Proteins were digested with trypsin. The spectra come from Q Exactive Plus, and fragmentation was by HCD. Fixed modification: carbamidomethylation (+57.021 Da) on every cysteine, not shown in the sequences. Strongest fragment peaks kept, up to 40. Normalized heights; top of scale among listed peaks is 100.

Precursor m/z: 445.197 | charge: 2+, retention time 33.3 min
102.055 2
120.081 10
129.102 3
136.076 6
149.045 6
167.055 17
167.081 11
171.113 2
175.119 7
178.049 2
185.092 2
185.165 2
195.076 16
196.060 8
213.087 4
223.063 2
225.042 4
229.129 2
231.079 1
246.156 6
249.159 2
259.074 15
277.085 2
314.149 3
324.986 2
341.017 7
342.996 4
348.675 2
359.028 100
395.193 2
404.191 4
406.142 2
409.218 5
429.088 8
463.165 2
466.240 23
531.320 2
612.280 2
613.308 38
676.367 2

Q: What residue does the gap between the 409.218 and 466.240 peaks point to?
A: The difference is 57.022, which corresponds to glycine (G), residue mass 57.021.

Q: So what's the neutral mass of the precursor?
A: In daltons, 888.379, from (m/z − 1.00728) × 2.

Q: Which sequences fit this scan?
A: EM(ox)FGYAR
Posterior probability: 0.99

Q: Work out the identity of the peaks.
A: 102.055 is a1 | 120.081 is immonium F | 136.076 is immonium Y | 175.119 is y1 | 213.087 is b2-CH4SO | 229.129 is y2-NH3 | 246.156 is y2 | 259.074 is b2-H2O | 277.085 is b2 | 406.142 is b3-H2O | 409.218 is y3 | 463.165 is b4-H2O | 466.240 is y4 | 613.308 is y5

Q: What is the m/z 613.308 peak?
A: Peak m/z 613.308 -> y5: the last 5 residues (FGYAR), charge 1+.

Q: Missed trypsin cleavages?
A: Zero missed sites.